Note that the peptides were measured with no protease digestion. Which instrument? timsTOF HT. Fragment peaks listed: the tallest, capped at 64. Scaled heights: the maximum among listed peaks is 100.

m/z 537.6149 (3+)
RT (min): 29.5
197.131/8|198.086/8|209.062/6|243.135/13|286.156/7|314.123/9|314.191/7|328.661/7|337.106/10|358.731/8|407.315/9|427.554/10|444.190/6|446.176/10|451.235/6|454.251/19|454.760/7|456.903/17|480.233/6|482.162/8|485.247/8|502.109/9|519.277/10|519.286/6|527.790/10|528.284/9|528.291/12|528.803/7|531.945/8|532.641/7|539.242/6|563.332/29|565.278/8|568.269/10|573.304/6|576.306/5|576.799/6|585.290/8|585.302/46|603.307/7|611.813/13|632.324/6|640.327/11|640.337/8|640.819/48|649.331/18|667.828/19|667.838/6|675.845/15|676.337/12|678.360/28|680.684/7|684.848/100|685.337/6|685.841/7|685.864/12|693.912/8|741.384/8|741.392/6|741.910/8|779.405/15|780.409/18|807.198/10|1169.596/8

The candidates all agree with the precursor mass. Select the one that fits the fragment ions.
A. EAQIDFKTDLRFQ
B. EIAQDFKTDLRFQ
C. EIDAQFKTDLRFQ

B (EIAQDFKTDLRFQ).

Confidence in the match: 99%
Peak annotations: {"563.33": "y4", "678.36": "y5 +D", "779.41": "y6 +T", "454.25": "y7++ +K", "527.79": "y8++ +F", "1169.60": "y9 +D", "585.30": "y9++", "649.33": "y10++ +Q", "684.85": "y11++ +A", "456.90": "y11+++", "741.39": "y12++ +I", "243.14": "b2 +EI", "519.28": "y8-NH3++", "640.33": "y10-H2O++", "640.82": "y10-NH3++", "675.85": "y11-H2O++", "676.34": "y11-NH3++", "539.24": "b5-H2O", "528.29": "y8++ 13C"}